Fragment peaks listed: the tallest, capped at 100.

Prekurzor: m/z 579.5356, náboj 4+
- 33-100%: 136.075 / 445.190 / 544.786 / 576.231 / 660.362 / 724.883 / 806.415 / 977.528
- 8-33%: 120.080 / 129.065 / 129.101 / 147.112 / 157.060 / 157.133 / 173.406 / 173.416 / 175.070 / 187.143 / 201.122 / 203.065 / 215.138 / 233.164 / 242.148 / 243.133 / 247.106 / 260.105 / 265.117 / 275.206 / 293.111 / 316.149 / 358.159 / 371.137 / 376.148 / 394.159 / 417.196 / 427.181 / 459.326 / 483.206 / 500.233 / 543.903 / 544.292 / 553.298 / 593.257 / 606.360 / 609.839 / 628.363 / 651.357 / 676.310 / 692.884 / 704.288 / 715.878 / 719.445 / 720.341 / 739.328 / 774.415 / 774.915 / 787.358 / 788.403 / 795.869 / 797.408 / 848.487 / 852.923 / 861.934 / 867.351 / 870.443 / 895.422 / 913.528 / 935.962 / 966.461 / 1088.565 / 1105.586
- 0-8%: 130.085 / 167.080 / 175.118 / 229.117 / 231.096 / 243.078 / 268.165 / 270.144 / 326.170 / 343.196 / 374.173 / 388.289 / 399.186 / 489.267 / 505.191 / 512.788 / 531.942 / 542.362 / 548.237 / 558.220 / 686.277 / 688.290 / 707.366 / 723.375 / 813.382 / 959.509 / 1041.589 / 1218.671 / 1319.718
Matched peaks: 129.101 y1-H2O, 130.085 y1-NH3, 136.075 imm. Y, 147.112 y1, 175.070 a2, 187.143 internal TL-CO, 201.122 internal DL-CO, 203.065 b2, 215.138 internal TL, 229.117 internal DL, 231.096 internal ET, 242.148 internal LQ, 243.133 internal LE, 260.105 internal MQ, 265.117 internal YE-CO, 275.206 y2, 293.111 internal YE, 316.149 b3, 343.196 internal TLQ, 358.159 internal DLE, 374.173 internal LEM, 376.148 internal YET-H2O, 388.289 y3, 394.159 internal YET, 417.196 a4, 427.181 b4-H2O, 445.190 b4, 459.326 y4, 489.267 y8 2+, 500.233 internal LQEE, 542.362 y5-CH4SO, 544.292 y9-H2O 2+, 544.786 y9-NH3 2+, 548.237 a5, 553.298 y9 2+, 558.220 b5-H2O, 576.231 b5, 606.360 y5, 609.839 y10 2+, 628.363 y11-CH4SO 2+, 651.357 y11-H2O 2+, 660.362 y11 2+, 686.277 b6-H2O, 692.884 y12-CH4SO 2+, 704.288 b6, 715.878 y12-H2O 2+, 719.445 y6, 724.883 y12 2+, 774.415 y13-CH4SO 2+, 774.915 y13-CH4SO 2+ isotope, 797.408 y13-H2O 2+, 806.415 y13 2+, 848.487 y7, 861.934 y14-NH3 2+, 867.351 b7, 870.443 y14 2+, 913.528 y8-CH4SO, 935.962 y15 2+, 959.509 y8-H2O, 977.528 y8, 1041.589 y9-CH4SO, 1088.565 y9-NH3, 1105.586 y9, 1218.671 y10, 1319.718 y11
Potential peptides: {"SDLEMQYETLQEELM(ox)ALKK": "99%"}
Matched intensity: 79%; Backbone bonds with an ion: 17 of 18; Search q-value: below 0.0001; Protein match: Keratin, type I cytoskeletal 9 (KRT9, P35527); Residues: 272-290; Organism: Homo sapiens

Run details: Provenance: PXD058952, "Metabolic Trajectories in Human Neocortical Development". organism=Homo sapiens. Proteins were digested with trypsin. The measurements used Orbitrap Fusion as the mass spectrometer and HCD for fragmentation.